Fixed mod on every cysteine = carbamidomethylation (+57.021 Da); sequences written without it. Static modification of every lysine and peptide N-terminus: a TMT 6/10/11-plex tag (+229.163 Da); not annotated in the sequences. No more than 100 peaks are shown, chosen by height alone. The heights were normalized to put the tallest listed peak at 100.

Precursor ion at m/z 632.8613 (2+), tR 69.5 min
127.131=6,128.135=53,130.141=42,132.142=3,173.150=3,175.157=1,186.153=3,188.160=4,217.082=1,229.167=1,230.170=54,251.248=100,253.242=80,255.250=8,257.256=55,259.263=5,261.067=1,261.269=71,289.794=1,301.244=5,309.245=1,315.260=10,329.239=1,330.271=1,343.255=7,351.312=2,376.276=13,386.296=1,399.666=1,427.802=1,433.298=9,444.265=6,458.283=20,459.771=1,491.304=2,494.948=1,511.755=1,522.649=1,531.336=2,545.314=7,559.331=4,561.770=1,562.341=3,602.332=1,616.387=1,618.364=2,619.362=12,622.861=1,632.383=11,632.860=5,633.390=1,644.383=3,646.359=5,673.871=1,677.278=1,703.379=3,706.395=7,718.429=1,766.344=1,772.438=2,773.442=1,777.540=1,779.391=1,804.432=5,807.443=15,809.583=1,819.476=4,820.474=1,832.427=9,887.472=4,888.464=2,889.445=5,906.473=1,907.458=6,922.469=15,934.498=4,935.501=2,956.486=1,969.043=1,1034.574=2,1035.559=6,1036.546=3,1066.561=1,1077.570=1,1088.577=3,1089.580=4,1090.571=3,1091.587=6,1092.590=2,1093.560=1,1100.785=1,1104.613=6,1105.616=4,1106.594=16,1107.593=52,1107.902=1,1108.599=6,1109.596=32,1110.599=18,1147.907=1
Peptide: LDTSGEGK 99%
Modified residues: only the fixed ones; Intensity explained: 35%; Bonds covered: 7 of 7; From protein: Sulfhydryl light chain (MGAL_10B031769, A0A8B6CFE5); Organism: Mytilus galloprovincialis; Measured neutral mass: 1263.708 Da; Order not shown by the fragments: none
Labelled peaks:
127.131 → reporter ion
128.135 → reporter ion
130.141 → reporter ion
230.170 → whole tag
315.260 → a1
343.255 → b1
376.276 → y1
433.298 → y2
458.283 → b2
531.336 → a3
545.314 → y3-NH3
559.331 → b3
562.341 → y3
602.332 → y4-NH3
618.364 → a4
619.362 → y4
632.860 → prec²⁺
646.359 → b4
703.379 → b5
706.395 → y5
804.432 → a6
807.443 → y6
832.427 → b6
889.445 → b7
922.469 → y7

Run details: This one is from Mytilus galloprovincialis. Recorded for this sample: run type: fraction series; material: gills; mixed conditions: control, solvent control (acetone) and TDCPP 10 µg/L at 7 and 28 days; extract: high pH reversed-phase peptide fraction; fraction: fraction 3. Proteins were subjected to digestion with trypsin. Instrument: LTQ Orbitrap Elite.